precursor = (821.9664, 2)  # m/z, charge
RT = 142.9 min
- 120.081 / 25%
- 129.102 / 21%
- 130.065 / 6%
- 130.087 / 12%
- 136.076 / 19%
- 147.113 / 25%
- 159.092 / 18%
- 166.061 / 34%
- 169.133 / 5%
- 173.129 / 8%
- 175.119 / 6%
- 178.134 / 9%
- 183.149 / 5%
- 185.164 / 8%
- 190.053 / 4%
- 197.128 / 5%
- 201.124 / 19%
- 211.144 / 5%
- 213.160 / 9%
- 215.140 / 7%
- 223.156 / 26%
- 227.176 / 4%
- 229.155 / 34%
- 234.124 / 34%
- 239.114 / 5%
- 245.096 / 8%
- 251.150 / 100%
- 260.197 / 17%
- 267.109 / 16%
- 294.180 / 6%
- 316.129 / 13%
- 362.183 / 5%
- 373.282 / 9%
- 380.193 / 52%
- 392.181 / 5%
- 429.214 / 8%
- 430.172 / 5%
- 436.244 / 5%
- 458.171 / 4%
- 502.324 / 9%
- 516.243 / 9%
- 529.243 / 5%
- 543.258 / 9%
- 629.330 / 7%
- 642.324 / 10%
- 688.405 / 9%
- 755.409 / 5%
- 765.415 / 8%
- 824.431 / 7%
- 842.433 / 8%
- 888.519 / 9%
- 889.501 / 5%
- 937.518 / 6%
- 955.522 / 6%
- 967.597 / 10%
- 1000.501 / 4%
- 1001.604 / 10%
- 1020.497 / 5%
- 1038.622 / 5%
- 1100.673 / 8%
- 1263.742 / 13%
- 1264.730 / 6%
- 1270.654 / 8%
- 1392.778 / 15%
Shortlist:
  LHEYVLSLWEILK, 0.99
Error: +3.2 ppm; Bonds covered: 11 of 12; Protein match: Slit-like 3 protein (CELE_Y53H1B.2, G5EDV7); Position in protein: 142-154; Protein's organism: Caenorhabditis elegans; Observed mass: 1641.918 Da; Order not shown by the fragments: S7-L8
Fragment matches: 129.102 y1-H2O, 130.087 y1-NH3, 136.076 Y immonium, 147.113 y1, 159.092 W immonium, 173.129 LS-CO internal, 185.164 VL-CO internal, 201.124 LS internal, 213.160 VL internal, 223.156 a2, 227.176 IL internal, 239.114 HE-CO internal, 251.150 b2, 260.197 y2, 267.109 HE internal, 316.129 WE internal, 362.183 b3-H2O, 373.282 y3, 380.193 b3, 392.181 EYV internal, 429.214 LWE internal, 430.172 HEY internal, 502.324 y4, 516.243 SLWE internal, 529.243 HEYV internal, 543.258 b4, 642.324 b5, 688.405 y5, 755.409 b6, 765.415 y12^2+, 824.431 b7-H2O, 888.519 y7, 937.518 b8-H2O, 955.522 b8, 1001.604 y8, 1100.673 y9, 1263.742 y10, 1270.654 b10, 1392.778 y11

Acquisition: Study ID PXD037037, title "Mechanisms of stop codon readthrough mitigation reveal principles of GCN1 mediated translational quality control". Organisms in this study: Caenorhabditis elegans and Homo sapiens. Digestion enzyme: trypsin. Measured on Q Exactive HF (HCD).